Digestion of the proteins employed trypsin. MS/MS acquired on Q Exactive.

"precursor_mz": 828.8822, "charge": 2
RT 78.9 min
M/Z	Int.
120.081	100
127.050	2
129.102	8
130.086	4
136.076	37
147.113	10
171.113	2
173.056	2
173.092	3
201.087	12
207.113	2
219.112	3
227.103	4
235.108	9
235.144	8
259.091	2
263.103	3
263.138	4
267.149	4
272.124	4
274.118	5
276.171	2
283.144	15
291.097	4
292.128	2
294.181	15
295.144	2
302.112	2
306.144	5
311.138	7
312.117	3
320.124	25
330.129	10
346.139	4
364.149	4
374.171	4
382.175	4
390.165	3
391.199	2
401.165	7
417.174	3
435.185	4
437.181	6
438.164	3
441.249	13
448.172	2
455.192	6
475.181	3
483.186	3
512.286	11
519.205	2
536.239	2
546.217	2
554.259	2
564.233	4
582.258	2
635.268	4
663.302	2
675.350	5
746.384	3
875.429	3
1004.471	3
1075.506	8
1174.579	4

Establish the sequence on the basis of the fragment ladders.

The precursor sits at m/z 828.8822 with charge 2+, so the neutral mass is 1655.750 Da.

y series from the C-terminal end, starting value H2O + H+ (19.018):
y1 147.113: +128.095 = K
y2 294.181: +147.068 = F
y3 441.249: +147.068 = F
y4 512.286: +71.037 = A
y5 675.350: +163.064 = Y
y6 746.384: +71.034 = A
y7 875.429: +129.045 = E
y8 1004.471: +129.042 = E
y9 1075.506: +71.035 = A
y10 1174.579: +99.073 = V
The last y ion falls 482.18 short of MH+, which corresponds to a gap of unknown composition

Here is the b series, read from the N-terminus and starting from a proton (1.007):
b2 173.056: +172.049 = a gap, perhaps D + G
b3 320.124: +147.068 = F
b4 483.186: +163.062 = Y
b5 582.258: +99.072 = V

Combined: <172.049>FYVAEEAYAFFK. These steps give only the mass of each gap.

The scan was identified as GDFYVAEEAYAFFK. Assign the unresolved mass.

- GD: calculated 172.048, observed 172.049
Peptide mass: 1655.751 Da (calculated).

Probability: 0.99
Fragment matches: imm(F) (120.081), y1-H2O (129.102), y1-NH3 (130.086), imm(Y) (136.076), y1 (147.113), int(VA) (171.113), b2 (173.056), int(AE-CO) (173.092), int(AE) (201.087), int(AY-CO) (207.113), int(AF) (219.112), int(AY) (235.108), int(YV-CO) (235.144), int(EE) (259.091), int(DF) (263.103), int(YV) (263.138), int(FF-CO) (267.149), y2-H2O (276.171), int(FY-CO) (283.144), a3 (292.128), y2 (294.181), int(FF) (295.144), b3-H2O (302.112), int(AYA) (306.144), int(FY) (311.138), int(AEE-H2O) (312.117), b3 (320.124), int(AEE) (330.129), int(EAY-H2O) (346.139), int(EAY) (364.149), int(YAF) (382.175), int(AEEA) (401.165), int(EAYA) (435.185), y3 (441.249), a4 (455.192), b4 (483.186), y4 (512.286), a5 (554.259), b5 (582.258), y5 (675.350), y6 (746.384), y7 (875.429), y8 (1004.471), y9 (1075.506), y10 (1174.579)